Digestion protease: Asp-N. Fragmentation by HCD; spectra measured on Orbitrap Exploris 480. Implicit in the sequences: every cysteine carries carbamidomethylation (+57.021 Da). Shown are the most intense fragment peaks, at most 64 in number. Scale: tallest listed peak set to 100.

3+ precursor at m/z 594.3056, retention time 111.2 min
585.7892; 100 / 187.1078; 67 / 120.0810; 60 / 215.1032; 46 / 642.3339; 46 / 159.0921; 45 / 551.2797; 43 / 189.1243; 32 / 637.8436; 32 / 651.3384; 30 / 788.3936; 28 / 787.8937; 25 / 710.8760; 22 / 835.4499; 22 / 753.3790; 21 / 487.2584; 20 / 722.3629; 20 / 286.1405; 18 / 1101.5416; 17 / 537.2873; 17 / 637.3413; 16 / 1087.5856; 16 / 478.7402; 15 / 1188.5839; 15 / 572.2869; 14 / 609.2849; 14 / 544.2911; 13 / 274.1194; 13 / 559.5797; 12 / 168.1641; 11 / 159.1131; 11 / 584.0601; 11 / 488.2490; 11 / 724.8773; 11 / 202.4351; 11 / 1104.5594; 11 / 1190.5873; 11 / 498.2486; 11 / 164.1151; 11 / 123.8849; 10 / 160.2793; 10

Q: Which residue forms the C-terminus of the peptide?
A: A, alanine.

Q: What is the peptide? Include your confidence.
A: DVAWHLLHESLFGSVA, probability 0.99

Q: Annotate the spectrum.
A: imm(F) 120.0810 | imm(W) 159.0921 | a2 187.1078 | y2 189.1243 | b2 215.1032 | b3 286.1405 | b9++ 551.2797 | b10-H2O++ 585.7892 | b5 609.2849 | b11-H2O++ 642.3339 | b11++ 651.3384 | b6 722.3629 | b12++ 724.8773 | b13++ 753.3790 | b14-H2O++ 787.8937 | b14-H2O++ iso1 788.3936 | b7 835.4499 | b9 1101.5416 | b10 1188.5839

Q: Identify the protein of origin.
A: Probable histone-binding protein Caf1 (LOC113509042, A0A7E5X604), residues 234 to 249.